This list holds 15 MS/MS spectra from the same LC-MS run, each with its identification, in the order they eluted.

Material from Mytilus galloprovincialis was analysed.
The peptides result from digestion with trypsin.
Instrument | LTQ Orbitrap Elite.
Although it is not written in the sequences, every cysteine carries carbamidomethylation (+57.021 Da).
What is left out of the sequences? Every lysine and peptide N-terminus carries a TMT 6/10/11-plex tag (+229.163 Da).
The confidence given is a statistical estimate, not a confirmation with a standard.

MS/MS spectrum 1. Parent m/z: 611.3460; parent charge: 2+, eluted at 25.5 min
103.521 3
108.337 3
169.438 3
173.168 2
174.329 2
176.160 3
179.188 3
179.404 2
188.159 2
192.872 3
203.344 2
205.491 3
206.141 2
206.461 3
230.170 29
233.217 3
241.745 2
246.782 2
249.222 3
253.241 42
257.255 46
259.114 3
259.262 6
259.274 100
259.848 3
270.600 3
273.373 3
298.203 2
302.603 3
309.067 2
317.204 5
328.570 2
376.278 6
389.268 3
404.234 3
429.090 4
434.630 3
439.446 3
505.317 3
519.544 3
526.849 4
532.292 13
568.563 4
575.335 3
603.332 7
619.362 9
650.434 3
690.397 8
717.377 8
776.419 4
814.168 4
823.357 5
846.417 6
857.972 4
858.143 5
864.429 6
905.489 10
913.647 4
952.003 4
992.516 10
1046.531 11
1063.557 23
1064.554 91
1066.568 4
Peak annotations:
| m/z | ion |
|---|---|
| 230.17 | intact tag |
| 317.20 | b1 |
| 376.28 | y1 |
| 404.23 | b2 |
| 505.32 | y2 |
| 532.29 | b3 |
| 575.34 | a4 |
| 603.33 | b4 |
| 619.36 | y3 |
| 690.40 | y4 |
| 717.38 | b5 |
| 846.42 | b6 |
| 905.49 | y6 |
Candidates, best first:
- SSQANEK: 90%
Molecular formula: C45[13C]8H90N12[15N]2O18
Calculated monoisotopic mass: 1220.6767 Da
Precursor mass error: +0.6 ppm
Matched intensity: 19%
Observed mass: 1220.677 Da

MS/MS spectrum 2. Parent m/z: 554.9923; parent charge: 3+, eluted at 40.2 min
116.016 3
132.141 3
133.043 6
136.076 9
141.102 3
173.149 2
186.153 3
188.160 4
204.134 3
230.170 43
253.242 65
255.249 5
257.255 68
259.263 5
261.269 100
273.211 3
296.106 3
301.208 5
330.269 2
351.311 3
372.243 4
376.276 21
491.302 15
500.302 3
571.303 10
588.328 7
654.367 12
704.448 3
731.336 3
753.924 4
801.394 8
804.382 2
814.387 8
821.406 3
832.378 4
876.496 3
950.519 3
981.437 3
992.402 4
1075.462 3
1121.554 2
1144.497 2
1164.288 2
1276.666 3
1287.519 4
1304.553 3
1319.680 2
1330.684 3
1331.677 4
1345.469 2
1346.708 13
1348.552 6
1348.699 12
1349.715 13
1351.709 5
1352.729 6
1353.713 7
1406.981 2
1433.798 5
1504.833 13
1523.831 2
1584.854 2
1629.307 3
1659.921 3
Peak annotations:
| m/z | ion |
|---|---|
| 230.17 | intact tag |
| 273.21 | a1 |
| 301.21 | b1 |
| 372.24 | b2 |
| 376.28 | y1 |
| 500.30 | b3 |
| 801.39 | b6 |
Candidates, best first:
- AAQEGDEKK: 90%
Molecular formula: C63[13C]12H126N15[15N]3O23
Calculated monoisotopic mass: 1661.9557 Da
Precursor mass error: -0.4 ppm
Matched intensity: 15%
Observed mass: 1661.955 Da

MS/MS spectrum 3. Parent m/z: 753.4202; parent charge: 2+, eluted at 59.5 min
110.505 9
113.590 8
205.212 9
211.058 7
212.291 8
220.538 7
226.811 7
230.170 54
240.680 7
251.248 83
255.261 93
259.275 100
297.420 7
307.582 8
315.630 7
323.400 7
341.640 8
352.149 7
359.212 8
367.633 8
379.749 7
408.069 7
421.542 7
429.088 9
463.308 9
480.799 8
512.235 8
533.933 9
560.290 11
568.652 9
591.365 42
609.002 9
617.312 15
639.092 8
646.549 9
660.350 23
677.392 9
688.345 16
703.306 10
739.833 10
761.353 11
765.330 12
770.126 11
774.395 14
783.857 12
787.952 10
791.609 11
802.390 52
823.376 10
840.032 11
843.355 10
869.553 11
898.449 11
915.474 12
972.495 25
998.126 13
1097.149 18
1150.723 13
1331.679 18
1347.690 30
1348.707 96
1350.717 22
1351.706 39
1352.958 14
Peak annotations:
| m/z | ion |
|---|---|
| 230.17 | intact tag |
| 359.21 | b1 |
| 463.31 | y2 |
| 560.29 | b3 |
| 591.37 | y4 |
| 617.31 | b4 |
| 660.35 | a5 |
| 688.35 | b5 |
| 774.40 | a6 |
| 802.39 | b6 |
| 898.45 | b7-NH3 |
| 915.47 | b7 |
| 972.50 | b8 |
Candidates, best first:
- ENSGANIGASK: 99%
Molecular formula: C57[13C]8H110N16[15N]2O22
Calculated monoisotopic mass: 1504.8251 Da
Precursor mass error: +0.5 ppm
Matched intensity: 25%
Observed mass: 1504.826 Da

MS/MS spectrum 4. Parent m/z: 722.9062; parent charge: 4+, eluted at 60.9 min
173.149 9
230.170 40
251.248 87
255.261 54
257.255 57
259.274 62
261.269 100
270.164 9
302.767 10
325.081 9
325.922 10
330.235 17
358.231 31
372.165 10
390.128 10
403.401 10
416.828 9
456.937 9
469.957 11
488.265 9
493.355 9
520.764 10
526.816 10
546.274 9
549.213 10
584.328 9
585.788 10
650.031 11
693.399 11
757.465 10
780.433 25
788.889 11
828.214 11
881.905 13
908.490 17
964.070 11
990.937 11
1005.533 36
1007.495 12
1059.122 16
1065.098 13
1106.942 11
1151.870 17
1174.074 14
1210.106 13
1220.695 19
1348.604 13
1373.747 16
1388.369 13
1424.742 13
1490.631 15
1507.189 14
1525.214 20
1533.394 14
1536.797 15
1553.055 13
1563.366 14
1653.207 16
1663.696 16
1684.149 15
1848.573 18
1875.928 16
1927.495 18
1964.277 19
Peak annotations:
| m/z | ion |
|---|---|
| 230.17 | intact tag |
| 330.24 | a1 |
| 358.23 | b1 |
| 584.33 | b3 |
| 693.40 | y4 |
| 780.43 | y5 |
| 908.49 | y6 |
| 1005.53 | y7 |
Candidates, best first:
- QPEPEKKEETPQSESTK: 90%
Molecular formula: C114[13C]16H214N26[15N]4O42
Calculated monoisotopic mass: 2887.5950 Da
Precursor mass error: +0.2 ppm
Matched intensity: 16%
Observed mass: 2887.596 Da

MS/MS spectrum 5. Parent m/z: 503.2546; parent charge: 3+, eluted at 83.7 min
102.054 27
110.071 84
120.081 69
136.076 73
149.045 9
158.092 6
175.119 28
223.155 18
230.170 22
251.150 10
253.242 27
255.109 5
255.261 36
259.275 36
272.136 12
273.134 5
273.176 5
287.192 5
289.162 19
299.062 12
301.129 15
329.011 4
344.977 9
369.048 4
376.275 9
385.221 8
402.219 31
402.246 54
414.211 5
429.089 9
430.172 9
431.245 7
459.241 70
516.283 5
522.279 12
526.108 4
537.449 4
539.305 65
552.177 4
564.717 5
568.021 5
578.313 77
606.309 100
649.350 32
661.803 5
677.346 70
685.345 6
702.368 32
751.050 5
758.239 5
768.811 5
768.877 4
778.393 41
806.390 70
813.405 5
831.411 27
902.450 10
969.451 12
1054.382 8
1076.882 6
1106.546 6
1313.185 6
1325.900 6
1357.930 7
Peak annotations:
| m/z | ion |
|---|---|
| 102.05 | E immonium |
| 110.07 | H immonium |
| 120.08 | F immonium |
| 136.08 | Y immonium |
| 158.09 | y1-NH3 |
| 175.12 | y1 |
| 223.16 | int HL-CO |
| 230.17 | intact tag |
| 251.15 | int HL |
| 272.14 | y2-NH3 |
| 273.13 | int YH-CO |
| 287.19 | b1 |
| 289.16 | y2 |
| 301.13 | int YH |
| 385.22 | y3-NH3 |
| 402.22 | b2 |
| 402.25 | y3 |
| 414.21 | int YHL |
| 430.17 | int EYH |
| 431.25 | a3 |
| 459.24 | b3 |
| 522.28 | y4-NH3 |
| 539.31 | y4 |
| 578.31 | a4 |
| 606.31 | b4 |
| 649.35 | a5 |
| 677.35 | b5 |
| 685.35 | y5-NH3 |
| 702.37 | y5 |
| 778.39 | a6 |
| 806.39 | b6 |
| 813.41 | y6-H2O |
| 831.41 | y6 |
| 902.45 | y7 |
| 969.45 | b7 |
| 1106.55 | y9 |
Candidates, best first:
- GDGFAEYHLNR: 99%
Molecular formula: C64[13C]4H99N18[15N]O20
Calculated monoisotopic mass: 1506.7418 Da
Precursor mass error: +0.1 ppm
Matched intensity: 82%
Observed mass: 1506.742 Da

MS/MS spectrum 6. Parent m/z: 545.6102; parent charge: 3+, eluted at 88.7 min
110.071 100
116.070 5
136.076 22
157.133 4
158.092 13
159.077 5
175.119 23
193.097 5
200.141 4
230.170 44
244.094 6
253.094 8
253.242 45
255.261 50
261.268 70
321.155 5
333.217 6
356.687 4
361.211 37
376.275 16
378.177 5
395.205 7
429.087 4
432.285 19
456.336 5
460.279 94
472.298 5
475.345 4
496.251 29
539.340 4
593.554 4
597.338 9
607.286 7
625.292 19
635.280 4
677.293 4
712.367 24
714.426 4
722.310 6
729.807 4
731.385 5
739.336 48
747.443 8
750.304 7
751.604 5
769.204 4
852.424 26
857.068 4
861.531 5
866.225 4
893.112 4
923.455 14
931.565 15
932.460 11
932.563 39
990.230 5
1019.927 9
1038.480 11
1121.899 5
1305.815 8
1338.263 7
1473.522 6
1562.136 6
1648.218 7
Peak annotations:
| m/z | ion |
|---|---|
| 110.07 | H immonium |
| 136.08 | Y immonium |
| 158.09 | y1-NH3 |
| 159.08 | int TG |
| 175.12 | y1 |
| 230.17 | intact tag |
| 244.09 | int NE |
| 253.09 | int HD |
| 321.16 | y2-NH3 |
| 333.22 | a1 |
| 356.69 | b4(2+) |
| 361.21 | b1 |
| 378.18 | y3-NH3 |
| 395.21 | y3 |
| 432.29 | a2 |
| 460.28 | b2 |
| 496.25 | y4 |
| 597.34 | b3 |
| 607.29 | y5-H2O |
| 625.29 | y5 |
| 712.37 | b4 |
| 722.31 | y6-NH3 |
| 739.34 | y6 |
| 852.42 | y7 |
| 923.46 | y8 |
| 1038.48 | y9 |
Candidates, best first:
- MVHDALNETGYR: 99%
Molecular formula: C67[13C]4H112N19[15N]O22S
Calculated monoisotopic mass: 1633.8085 Da
Precursor mass error: +0.1 ppm
Matched intensity: 59%
Observed mass: 1633.809 Da

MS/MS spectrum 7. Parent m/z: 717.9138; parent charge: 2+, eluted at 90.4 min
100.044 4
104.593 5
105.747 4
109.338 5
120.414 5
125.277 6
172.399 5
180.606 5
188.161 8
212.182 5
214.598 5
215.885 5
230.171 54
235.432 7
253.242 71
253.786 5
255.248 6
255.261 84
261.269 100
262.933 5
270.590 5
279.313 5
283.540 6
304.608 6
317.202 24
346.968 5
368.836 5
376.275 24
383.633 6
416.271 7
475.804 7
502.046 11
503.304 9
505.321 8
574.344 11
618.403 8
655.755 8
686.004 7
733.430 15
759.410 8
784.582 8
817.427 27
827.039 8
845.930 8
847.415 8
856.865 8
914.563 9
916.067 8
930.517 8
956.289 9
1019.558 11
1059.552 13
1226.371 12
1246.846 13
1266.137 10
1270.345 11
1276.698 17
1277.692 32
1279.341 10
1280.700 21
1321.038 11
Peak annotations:
| m/z | ion |
|---|---|
| 230.17 | intact tag |
| 317.20 | b1 |
| 376.28 | y1 |
| 416.27 | b2 |
| 503.30 | b3 |
| 505.32 | y2 |
| 574.34 | b4 |
| 618.40 | y3 |
| 733.43 | y4 |
| 817.43 | b6 |
| 930.52 | b7 |
| 1019.56 | y7 |
| 1059.55 | b8 |
Candidates, best first:
- SVSAQDLEK: 99%
Molecular formula: C56[13C]8H109N13[15N]2O21
Calculated monoisotopic mass: 1433.8132 Da
Precursor mass error: -0.1 ppm
Matched intensity: 26%
Observed mass: 1433.813 Da

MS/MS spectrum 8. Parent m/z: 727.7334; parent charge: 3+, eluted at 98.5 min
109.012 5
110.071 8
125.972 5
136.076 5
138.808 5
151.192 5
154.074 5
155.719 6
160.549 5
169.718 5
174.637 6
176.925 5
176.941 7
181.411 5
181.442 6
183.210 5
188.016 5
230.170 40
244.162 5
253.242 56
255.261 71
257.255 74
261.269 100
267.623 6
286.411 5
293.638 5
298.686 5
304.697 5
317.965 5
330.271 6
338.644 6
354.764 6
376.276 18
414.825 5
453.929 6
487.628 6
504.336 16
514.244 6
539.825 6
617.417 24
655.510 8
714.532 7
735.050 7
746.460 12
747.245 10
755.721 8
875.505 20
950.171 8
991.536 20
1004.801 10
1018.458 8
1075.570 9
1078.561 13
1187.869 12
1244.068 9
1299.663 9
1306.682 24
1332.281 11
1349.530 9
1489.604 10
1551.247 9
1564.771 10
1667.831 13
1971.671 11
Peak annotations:
| m/z | ion |
|---|---|
| 230.17 | intact tag |
| 244.16 | y2-NH3(2+) |
| 376.28 | y1 |
| 504.34 | y2 |
| 617.42 | y3 |
| 746.46 | y4 |
| 875.51 | y5 |
| 991.54 | b5 |
| 1078.56 | b6 |
| 1306.68 | b8 |
| 1564.77 | b10 |
Candidates, best first:
- KSSDDSLDEELQK: 99%
Molecular formula: C84[13C]12H160N19[15N]3O34
Calculated monoisotopic mass: 2180.1781 Da
Precursor mass error: +0.1 ppm
Matched intensity: 24%
Observed mass: 2180.178 Da

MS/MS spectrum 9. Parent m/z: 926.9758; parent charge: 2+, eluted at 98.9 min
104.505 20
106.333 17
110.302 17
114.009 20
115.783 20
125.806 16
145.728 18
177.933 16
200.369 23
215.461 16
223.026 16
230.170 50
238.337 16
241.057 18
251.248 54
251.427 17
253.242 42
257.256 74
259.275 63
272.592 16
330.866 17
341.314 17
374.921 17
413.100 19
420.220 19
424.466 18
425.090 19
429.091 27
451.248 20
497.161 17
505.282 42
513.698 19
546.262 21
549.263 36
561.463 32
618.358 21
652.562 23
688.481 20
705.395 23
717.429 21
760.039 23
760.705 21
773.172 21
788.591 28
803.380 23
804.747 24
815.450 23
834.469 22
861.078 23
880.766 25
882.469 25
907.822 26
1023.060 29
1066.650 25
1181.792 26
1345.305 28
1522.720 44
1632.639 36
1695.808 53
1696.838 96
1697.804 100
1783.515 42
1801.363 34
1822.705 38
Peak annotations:
| m/z | ion |
|---|---|
| 230.17 | intact tag |
| 420.22 | y4 |
| 505.28 | b3 |
| 549.26 | y5 |
| 618.36 | b4 |
| 705.40 | b5 |
| 815.45 | b6-H2O |
| 1522.72 | y15 |
Candidates, best first:
- TSSLSQVVTGDESGTR: 90%
Molecular formula: C72[13C]4H130N21[15N]O31
Calculated monoisotopic mass: 1851.9377 Da
Precursor mass error: -0.3 ppm
Matched intensity: 14%
Observed mass: 1851.937 Da

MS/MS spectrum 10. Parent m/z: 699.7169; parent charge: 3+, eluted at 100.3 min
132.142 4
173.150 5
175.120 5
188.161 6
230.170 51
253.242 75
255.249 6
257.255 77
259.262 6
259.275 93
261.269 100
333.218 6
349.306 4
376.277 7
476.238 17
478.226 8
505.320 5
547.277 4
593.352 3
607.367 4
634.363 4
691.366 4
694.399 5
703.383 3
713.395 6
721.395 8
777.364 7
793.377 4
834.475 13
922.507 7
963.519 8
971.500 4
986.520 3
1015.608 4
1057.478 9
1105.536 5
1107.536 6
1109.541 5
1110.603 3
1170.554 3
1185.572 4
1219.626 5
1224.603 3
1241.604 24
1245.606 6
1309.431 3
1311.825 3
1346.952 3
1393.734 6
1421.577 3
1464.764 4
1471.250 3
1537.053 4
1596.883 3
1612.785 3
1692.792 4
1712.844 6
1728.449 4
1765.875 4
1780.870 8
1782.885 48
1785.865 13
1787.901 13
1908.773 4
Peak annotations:
| m/z | ion |
|---|---|
| 230.17 | intact tag |
| 333.22 | a1 |
| 376.28 | y1 |
| 476.24 | b2 |
| 505.32 | y2 |
| 547.28 | b3 |
| 634.36 | y3 |
| 703.38 | y4-H2O |
| 721.40 | y4 |
| 777.36 | b5 |
| 834.48 | y5 |
| 963.52 | y6 |
Candidates, best first:
- MDATEKELSEEK: 90%
Molecular formula: C81[13C]12H156N17[15N]3O31S
Calculated monoisotopic mass: 2096.1280 Da
Precursor mass error: +0.4 ppm
Matched intensity: 17%
Observed mass: 2096.129 Da

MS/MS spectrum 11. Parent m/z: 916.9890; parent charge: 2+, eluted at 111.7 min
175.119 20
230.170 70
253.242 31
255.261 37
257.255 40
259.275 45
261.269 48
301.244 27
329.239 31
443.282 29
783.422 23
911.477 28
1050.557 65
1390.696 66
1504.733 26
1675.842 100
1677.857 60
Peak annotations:
| m/z | ion |
|---|---|
| 175.12 | y1 |
| 230.17 | intact tag |
| 301.24 | a1 |
| 329.24 | b1 |
| 443.28 | b2 |
| 783.42 | b5 |
| 911.48 | b6 |
| 1050.56 | y8 |
| 1390.70 | y11 |
| 1504.73 | y12 |
Candidates, best first:
- VNPQDQILYQTER: 90%
Molecular formula: C77[13C]4H130N21[15N]O26
Calculated monoisotopic mass: 1831.9631 Da
Precursor mass error: +0.2 ppm
Matched intensity: 52%
Observed mass: 1831.963 Da

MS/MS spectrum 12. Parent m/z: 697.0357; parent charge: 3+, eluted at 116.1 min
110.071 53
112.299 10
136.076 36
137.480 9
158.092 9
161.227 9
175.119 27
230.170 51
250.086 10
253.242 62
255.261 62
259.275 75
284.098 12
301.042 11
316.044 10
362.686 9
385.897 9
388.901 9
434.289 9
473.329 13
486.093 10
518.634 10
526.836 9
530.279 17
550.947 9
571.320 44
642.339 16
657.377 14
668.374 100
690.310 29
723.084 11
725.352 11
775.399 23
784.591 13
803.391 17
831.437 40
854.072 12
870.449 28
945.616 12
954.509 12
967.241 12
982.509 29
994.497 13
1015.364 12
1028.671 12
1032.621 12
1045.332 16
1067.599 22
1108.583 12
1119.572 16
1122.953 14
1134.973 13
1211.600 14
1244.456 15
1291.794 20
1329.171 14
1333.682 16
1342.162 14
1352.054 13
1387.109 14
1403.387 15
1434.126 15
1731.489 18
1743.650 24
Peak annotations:
| m/z | ion |
|---|---|
| 136.08 | Y immonium |
| 158.09 | y1-NH3 |
| 175.12 | y1 |
| 230.17 | intact tag |
| 571.32 | y5 |
| 642.34 | b4-NH3 |
| 668.37 | y6 |
| 831.44 | y7 |
| 982.51 | b7 |
| 994.50 | y8 |
| 1333.68 | y11 |
Candidates, best first:
- RSEGPPELYYPPGLER: 90%
Molecular formula: C92[13C]4H146N23[15N]O28
Calculated monoisotopic mass: 2088.0843 Da
Precursor mass error: +0.5 ppm
Matched intensity: 29%
Observed mass: 2088.085 Da

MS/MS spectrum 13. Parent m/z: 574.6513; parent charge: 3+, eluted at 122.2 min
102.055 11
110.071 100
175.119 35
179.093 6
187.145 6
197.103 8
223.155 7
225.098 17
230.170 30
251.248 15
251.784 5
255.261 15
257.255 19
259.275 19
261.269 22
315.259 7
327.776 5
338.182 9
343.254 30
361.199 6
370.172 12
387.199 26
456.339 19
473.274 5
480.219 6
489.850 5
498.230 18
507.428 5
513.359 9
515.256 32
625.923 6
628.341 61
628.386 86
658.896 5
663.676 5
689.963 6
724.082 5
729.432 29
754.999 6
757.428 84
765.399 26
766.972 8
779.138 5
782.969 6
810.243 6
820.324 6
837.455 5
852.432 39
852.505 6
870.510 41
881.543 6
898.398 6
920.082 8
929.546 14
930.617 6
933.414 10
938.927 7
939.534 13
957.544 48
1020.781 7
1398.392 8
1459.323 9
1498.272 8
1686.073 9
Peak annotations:
| m/z | ion |
|---|---|
| 102.06 | E immonium |
| 110.07 | H immonium |
| 175.12 | y1 |
| 197.10 | int SH-CO |
| 225.10 | int SH |
| 230.17 | intact tag |
| 315.26 | a1 |
| 338.18 | int LSH |
| 343.25 | b1 |
| 370.17 | y3-NH3 |
| 387.20 | y3 |
| 456.34 | b2 |
| 498.23 | y4-NH3 |
| 513.36 | b3 |
| 515.26 | y4 |
| 628.34 | y5 |
| 628.39 | b4 |
| 729.43 | a5 |
| 757.43 | b5 |
| 765.40 | y6 |
| 852.43 | y7 |
| 852.51 | b6-H2O |
| 870.51 | b6 |
| 929.55 | a7 |
| 939.53 | b7-H2O |
| 957.54 | b7 |
Candidates, best first:
- IIGDELSHIQPDR: 99%
Molecular formula: C72[13C]4H125N20[15N]O24
Calculated monoisotopic mass: 1720.9311 Da
Precursor mass error: +0.6 ppm
Matched intensity: 73%
Observed mass: 1720.932 Da

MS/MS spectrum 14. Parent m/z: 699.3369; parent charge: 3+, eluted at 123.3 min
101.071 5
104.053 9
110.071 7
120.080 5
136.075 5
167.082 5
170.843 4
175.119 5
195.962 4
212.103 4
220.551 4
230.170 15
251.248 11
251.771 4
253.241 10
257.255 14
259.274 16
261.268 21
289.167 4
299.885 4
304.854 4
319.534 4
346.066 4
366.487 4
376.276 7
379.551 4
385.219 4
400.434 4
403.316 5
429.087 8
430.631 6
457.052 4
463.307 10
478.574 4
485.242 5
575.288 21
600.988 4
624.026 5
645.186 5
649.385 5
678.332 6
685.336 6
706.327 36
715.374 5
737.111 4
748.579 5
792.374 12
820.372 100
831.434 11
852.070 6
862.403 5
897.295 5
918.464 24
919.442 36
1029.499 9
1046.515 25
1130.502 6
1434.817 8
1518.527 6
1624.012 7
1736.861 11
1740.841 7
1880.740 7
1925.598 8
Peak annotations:
| m/z | ion |
|---|---|
| 101.07 | Q immonium |
| 104.05 | M immonium |
| 175.12 | y1 |
| 230.17 | intact tag |
| 485.24 | y4-NH3 |
| 575.29 | b3 |
| 678.33 | a4 |
| 706.33 | b4 |
| 792.37 | a5 |
| 820.37 | b5 |
| 831.43 | y7 |
| 918.46 | y8 |
| 919.44 | b6 |
| 1029.50 | y9-NH3 |
| 1046.52 | y9 |
Candidates, best first:
- ESEMNVMQSSLEQAQR: 99%
Molecular formula: C81[13C]4H143N24[15N]O32S2
Calculated monoisotopic mass: 2094.9877 Da
Precursor mass error: +0.6 ppm
Matched intensity: 51%
Observed mass: 2094.989 Da

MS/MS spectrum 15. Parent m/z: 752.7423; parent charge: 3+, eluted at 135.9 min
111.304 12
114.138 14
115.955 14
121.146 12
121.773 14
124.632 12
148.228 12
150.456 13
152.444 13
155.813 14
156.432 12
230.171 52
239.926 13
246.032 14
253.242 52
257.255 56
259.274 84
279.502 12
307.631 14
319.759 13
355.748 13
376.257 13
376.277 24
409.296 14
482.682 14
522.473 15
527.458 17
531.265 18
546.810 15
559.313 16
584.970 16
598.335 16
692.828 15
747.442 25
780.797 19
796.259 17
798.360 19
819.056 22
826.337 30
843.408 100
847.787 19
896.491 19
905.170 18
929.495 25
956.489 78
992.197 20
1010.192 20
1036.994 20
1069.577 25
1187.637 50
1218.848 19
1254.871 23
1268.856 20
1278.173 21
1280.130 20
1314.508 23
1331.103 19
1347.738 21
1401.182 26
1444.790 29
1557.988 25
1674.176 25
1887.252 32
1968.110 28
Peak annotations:
| m/z | ion |
|---|---|
| 230.17 | intact tag |
| 376.28 | y1 |
| 531.27 | b3 |
| 747.44 | y4 |
| 843.41 | b7 |
| 956.49 | b8 |
| 1069.58 | b9 |
| 1187.64 | y8 |
Candidates, best first:
- DGEGPTGLIPSQQLEEK: 90%
Molecular formula: C92[13C]8H164N22[15N]2O34
Calculated monoisotopic mass: 2255.2051 Da
Precursor mass error: -0.0 ppm
Matched intensity: 24%
Observed mass: 2255.205 Da